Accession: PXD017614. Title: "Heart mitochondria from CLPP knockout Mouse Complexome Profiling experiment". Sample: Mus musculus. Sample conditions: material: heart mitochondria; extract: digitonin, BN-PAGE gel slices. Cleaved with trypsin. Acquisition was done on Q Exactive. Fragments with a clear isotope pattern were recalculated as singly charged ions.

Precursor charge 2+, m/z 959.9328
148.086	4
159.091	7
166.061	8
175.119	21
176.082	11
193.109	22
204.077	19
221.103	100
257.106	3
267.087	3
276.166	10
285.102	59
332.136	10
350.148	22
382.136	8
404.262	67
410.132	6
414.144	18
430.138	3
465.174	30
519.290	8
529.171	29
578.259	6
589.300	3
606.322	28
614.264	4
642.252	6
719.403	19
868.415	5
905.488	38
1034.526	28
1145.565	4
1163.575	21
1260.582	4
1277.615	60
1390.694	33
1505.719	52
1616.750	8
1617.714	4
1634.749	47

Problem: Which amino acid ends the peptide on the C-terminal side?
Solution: Arginine (R)

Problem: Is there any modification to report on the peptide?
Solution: Yes. On the peptide: oxidation on M1.

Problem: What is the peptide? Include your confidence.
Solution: M(+15.99)HEDINEEWISDKTR
Confidence: 99%

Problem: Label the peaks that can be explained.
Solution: y(1) = 175.119, y(2) = 276.166, y(3) = 404.262, y(4) = 519.290, y(5) = 606.322, y(6) = 719.403, y(7) = 905.488, y(8) = 1034.526, y(9) = 1163.575, y(10) = 1277.615, y(11) = 1390.694, y(12) = 1505.719, y(13) = 1634.749, b(2) = 285.102, b(3) = 414.144, b(4) = 529.171, b(5) = 642.252, y(5)-17 = 589.300, y(9)-18 = 1145.565, y(10)-17 = 1260.582, y(13)-18 = 1616.750, b(2)-64 = 221.103, b(2)-18 = 267.087, b(3)-64 = 350.148, b(4)-64 = 465.174, b(5)-64 = 578.259, a(2) = 257.106, a(5) = 614.264, int HED = 382.136, imm. W = 159.091

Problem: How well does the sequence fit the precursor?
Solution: The error is -0.9 ppm relative to the theoretical m/z of 959.9336.